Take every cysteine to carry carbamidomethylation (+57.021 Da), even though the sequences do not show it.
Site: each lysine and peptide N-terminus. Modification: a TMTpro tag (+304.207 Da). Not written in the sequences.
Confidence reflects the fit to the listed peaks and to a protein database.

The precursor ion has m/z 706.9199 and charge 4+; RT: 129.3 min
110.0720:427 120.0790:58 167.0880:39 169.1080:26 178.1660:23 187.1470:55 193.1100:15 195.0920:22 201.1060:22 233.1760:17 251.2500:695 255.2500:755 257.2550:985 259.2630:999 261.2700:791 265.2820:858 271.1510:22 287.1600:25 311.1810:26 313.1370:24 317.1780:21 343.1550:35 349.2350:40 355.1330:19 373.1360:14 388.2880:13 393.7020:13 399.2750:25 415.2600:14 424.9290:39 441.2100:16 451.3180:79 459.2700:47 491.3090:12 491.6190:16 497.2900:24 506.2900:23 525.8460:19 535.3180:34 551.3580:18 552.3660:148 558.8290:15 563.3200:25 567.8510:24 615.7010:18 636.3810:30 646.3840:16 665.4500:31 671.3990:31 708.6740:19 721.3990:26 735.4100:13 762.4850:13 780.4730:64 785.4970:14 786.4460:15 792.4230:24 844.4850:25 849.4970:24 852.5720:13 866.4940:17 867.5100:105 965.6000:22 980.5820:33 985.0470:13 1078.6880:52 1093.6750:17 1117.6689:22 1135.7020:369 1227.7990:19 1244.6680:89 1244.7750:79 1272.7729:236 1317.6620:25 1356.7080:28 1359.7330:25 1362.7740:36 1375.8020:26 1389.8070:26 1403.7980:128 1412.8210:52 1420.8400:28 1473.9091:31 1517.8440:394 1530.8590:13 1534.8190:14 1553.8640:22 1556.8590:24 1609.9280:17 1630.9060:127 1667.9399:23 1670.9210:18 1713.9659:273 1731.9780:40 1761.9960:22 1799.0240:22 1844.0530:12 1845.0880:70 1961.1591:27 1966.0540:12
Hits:
#1 KNGGLGHMNITLLSDLTK, 99%
Formula: C106[13C]21H217N27[15N]6O35S
Calculated mass: 2823.6462 Da
Matched intensity: 30%
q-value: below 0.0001
Protein: Thioredoxin-dependent peroxide reductase, mitochondrial (Prdx3, G3H7R4)
Peak annotations: 110.07 [H immonium], 1517.84 [b9], 1135.70 [b6], 1713.97 [b11-H2O], 1272.77 [b7], 552.37 [y2], 1403.80 [b8], 1630.91 [b10], 867.51 [y5], 1244.78 [a7], 451.32 [y1], 1845.09 [b12], 780.47 [y4], 1078.69 [b5], 1412.82 [precursor(2+)], 1731.98 [b11], 424.93 [b7(3+)], 980.58 [y6], 665.45 [y3], 1375.80 [a8], 849.50 [y5-H2O], 965.60 [b4], 615.70 [b12(3+)], 866.49 [b11(2+)], 1093.68 [y7]

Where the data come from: Species of origin: Cricetulus griseus. Sample details: run type: fraction series; strain: CHO-K1 GS; material: cells; extract: tryptic peptides, high pH reversed-phase fraction; fraction: fraction 4. The sample was digested using trypsin. The data come from timsTOF Pro.